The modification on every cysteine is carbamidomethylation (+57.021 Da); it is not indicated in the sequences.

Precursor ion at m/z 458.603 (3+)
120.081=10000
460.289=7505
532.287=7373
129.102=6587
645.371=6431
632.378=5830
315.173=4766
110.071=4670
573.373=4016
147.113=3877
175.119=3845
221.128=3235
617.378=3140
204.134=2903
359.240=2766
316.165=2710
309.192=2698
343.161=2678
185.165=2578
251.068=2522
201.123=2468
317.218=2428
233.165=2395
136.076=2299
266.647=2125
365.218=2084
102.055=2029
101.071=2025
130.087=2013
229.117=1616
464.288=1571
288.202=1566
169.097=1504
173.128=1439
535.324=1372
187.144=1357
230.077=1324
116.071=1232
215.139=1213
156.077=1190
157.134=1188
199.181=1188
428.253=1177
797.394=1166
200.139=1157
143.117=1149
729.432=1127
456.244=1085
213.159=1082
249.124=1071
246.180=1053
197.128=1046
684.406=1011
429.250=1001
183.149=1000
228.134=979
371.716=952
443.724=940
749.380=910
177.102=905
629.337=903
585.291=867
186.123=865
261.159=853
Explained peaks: 147.11 = y1 +K, 204.13 = y2 +G, 317.22 = y3 +L, 464.29 = y4 +F, 535.32 = y5 +A, 632.38 = y6 +P, 729.43 = y7 +P, 365.22 = y7^2+, 261.16 = b2 +FL, 532.29 = b4 +RD, 266.65 = b4^2+, 645.37 = b5 +I, 371.72 = b6^2+ +P, 129.10 = y1-H2O, 130.09 = y1-NH3, 186.12 = y2-H2O, 233.17 = a2, 617.38 = a5, 316.17 = int(PAF), 429.25 = int(PAFL), 120.08 = F immonium
Match: FLRDIPPAFLGK
Certainty: 99%
PTMs: none | Bonds covered: 9 of 11 | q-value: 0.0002 | Measured neutral mass: 1372.787 Da

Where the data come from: Source organism: Pocillopora acuta. Sample conditions: material: whole larvae (pool of 10); time: planula larva. Digestion protease: trypsin. Instrument and fragmentation method: Q Exactive HF, HCD.